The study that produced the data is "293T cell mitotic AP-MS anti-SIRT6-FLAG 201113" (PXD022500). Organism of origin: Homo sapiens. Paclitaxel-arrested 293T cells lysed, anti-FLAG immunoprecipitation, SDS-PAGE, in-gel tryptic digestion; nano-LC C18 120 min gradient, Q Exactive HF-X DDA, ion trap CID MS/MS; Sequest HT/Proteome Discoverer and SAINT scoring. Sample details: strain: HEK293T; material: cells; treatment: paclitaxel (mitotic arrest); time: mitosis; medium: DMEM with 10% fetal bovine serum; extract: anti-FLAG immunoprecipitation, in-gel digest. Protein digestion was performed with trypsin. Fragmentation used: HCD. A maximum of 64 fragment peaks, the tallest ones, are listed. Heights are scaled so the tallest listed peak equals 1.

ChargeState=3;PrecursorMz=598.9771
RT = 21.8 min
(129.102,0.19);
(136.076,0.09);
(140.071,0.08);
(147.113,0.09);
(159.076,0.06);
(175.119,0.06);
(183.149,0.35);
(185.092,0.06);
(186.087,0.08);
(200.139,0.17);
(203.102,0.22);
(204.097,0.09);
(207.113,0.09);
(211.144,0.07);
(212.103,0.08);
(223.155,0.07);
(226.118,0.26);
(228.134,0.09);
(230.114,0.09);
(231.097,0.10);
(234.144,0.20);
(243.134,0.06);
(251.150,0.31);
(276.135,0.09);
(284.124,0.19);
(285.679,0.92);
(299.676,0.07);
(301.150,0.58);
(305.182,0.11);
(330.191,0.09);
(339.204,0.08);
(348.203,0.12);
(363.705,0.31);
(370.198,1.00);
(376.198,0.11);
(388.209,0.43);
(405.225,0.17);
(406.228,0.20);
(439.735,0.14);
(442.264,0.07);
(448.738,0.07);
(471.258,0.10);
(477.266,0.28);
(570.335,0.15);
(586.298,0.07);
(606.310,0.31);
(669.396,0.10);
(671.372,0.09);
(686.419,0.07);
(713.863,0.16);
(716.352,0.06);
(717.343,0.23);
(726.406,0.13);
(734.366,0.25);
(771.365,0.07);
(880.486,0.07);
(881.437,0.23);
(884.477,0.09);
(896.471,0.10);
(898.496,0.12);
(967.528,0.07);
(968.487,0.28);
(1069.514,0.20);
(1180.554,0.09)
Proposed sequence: HLHPIQTSFQEATASK (secure)
PTMs: none | Elemental formula: C79H123N23O25 | Theoretical neutral mass: 1793.9060 Da | Share of listed intensity explained: 56% | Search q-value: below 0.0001 | Source protein: Nuclear pore membrane glycoprotein 210 (NUP210, Q8TEM1) | Position in protein: 1561-1576 | Measured neutral mass: 1793.909 Da | Stretches of unproven order: H1-L2, T7-S8
Peak identities: 129.102 [y1-H2O] | 147.113 [y1] | 159.076 [int. AS] | 183.149 [int. PI-CO] | 211.144 [int. PI] | 212.103 [int. QT-H2O] | 223.155 [a2] | 230.114 [int. QT] | 234.144 [y2] | 243.134 [b4^2] | 251.150 [b2] | 276.135 [int. FQ] | 299.676 [b5^2] | 305.182 [y3] | 339.204 [int. PIQ] | 348.203 [int. LHP] | 363.705 [b6^2] | 370.198 [b3-H2O] | 388.209 [b3] | 405.225 [b7-H2O^2] | 406.228 [y4] | 448.738 [b8-H2O^2] | 477.266 [y5] | 586.298 [b10-H2O^2] | 606.310 [y6] | 716.352 [y7-H2O] | 717.343 [y7-NH3] | 726.406 [b6] | 734.366 [y7] | 881.437 [y8] | 896.471 [b8-H2O] | 1069.514 [y10] | 1180.554 [y11-NH3]